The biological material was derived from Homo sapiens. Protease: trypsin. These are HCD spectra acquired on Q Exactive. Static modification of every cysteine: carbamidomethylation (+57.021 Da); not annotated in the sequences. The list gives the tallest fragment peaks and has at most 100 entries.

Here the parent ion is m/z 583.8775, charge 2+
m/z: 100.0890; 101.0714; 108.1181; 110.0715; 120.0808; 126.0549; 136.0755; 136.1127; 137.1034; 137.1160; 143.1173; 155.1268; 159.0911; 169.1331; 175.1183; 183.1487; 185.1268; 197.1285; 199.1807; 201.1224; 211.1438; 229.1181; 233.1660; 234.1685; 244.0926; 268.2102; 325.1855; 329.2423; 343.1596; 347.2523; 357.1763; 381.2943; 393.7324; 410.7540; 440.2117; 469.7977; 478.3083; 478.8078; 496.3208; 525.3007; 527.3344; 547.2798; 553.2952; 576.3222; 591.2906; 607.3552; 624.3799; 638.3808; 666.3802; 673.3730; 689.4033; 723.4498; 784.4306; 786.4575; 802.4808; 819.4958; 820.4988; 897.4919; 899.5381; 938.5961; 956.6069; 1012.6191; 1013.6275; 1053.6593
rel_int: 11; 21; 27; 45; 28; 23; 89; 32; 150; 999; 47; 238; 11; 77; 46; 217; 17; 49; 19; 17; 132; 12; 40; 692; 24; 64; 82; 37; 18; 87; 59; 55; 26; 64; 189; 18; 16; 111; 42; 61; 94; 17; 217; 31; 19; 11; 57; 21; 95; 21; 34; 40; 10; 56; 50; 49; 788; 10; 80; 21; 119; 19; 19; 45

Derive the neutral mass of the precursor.
1165.740 Da [(m/z − 1.00728) × 2].

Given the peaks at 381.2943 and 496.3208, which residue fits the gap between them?
The gap comes to 115.0265. The residue that fits is aspartate (D), residue mass 115.0269.

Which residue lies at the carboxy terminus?
It is lysine (K).

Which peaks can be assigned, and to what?
y1-H2O 137.1160 | y7 820.4988 | int(PK(+8)) 234.1685 | y1 155.1268 | a2 183.1487 | int(PVQDL) 553.2952 | int(PVQD) 440.2117 | b2 211.1438 | y8 956.6069 | y8^2 478.8078 | int(PVQDLI) 666.3802 | y9^2 527.3344 | b3 347.2523 | int(PVQ) 325.1855 | b8 899.5381 | int(PV-CO) 169.1331 | y7^2 410.7540 | y2 268.2102 | int(QDL) 357.1763 | y5 624.3799 | b7 786.4575 | y3 381.2943 | int(PV) 197.1285 | y9 1053.6593 | y4 496.3208 | y6 723.4498 | b3-H2O 329.2423 | b7^2 393.7324 | int(QD) 244.0926 | y8-H2O 938.5961 | immonium Q 101.0714 | int(PK(+8)PVQD) 673.3730 | b9 13C 1013.6275 | b9 1012.6191 | y8-H2O^2 469.7977 | int(VQD) 343.1596 | int(DL-CO) 201.1224 | y4-H2O 478.3083 | int(DL) 229.1181 | y5-NH3 607.3552

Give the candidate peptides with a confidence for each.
{"LPK(+8)PVQDLIK(+8)": "confident"}

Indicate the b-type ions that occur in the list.
b2, b3, b7, b8 and b9.

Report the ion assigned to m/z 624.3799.
m/z 624.3799 = y5; the last 5 residues (QDLIK), charge 1+.

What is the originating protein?
Poly [ADP-ribose] polymerase 1 (PARP1, P09874), residues 665 to 674.